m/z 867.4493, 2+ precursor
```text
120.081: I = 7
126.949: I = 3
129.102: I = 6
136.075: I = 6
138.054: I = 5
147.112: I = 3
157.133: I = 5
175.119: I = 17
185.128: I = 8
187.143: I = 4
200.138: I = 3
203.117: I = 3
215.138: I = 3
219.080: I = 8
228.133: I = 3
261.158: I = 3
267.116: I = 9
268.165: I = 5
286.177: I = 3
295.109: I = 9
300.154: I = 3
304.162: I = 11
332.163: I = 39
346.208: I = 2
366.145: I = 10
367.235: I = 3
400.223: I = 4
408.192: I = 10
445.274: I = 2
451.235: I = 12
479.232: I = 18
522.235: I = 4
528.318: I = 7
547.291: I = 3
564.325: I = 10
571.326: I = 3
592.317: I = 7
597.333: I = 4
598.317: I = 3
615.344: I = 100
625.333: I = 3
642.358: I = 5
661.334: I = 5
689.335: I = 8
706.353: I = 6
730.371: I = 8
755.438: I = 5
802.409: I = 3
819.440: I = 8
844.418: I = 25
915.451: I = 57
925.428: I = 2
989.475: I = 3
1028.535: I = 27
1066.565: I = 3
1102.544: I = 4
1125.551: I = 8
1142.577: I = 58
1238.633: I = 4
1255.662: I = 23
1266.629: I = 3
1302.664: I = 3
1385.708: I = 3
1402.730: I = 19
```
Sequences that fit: {"LAM(+15.99)FLNLANDPTIER": "99%"}
Measured neutral mass: 1732.884 Da
Order taken from the database: L1-A2, P11-I13
Fragment annotation: 615.344 y5; 1142.577 y10; 915.451 y8; 332.163 b3; 1028.535 y9; 844.418 y7; 1255.662 y11; 1402.730 y12; 479.232 b4; 175.119 y1; 451.235 a4; 304.162 y2; 408.192 M(+15.99)FL internal; 366.145 AM(+15.99)F internal; 564.325 a5; 295.109 M(+15.99)F internal; 267.116 M(+15.99)F-CO internal; 1125.551 y10-NH3; 219.080 AM(+15.99) internal; 730.371 y6; 185.128 b2; 819.440 b7; 689.335 b6-NH3; 120.081 imm F; 528.318 b5-CH4SO; 592.317 b5; 706.353 b6; 755.438 b7-CH4SO; 642.358 b6-CH4SO; 268.165 b3-CH4SO; 157.133 a2; 1238.633 y11-NH3; 522.235 M(+15.99)FLN internal; 597.333 y5-H2O; 187.143 TI-CO internal; 228.133 LN internal; 261.158 FL internal; 802.409 b7-NH3; 215.138 TI internal; 598.317 y5-NH3; 1385.708 y12-NH3; 200.138 LN-CO internal

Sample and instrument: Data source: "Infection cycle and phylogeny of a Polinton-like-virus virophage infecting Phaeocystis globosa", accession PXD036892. The sample: method: Q Exactive HF. Peptides were produced with trypsin as the protease. Which fragmentation method? HCD.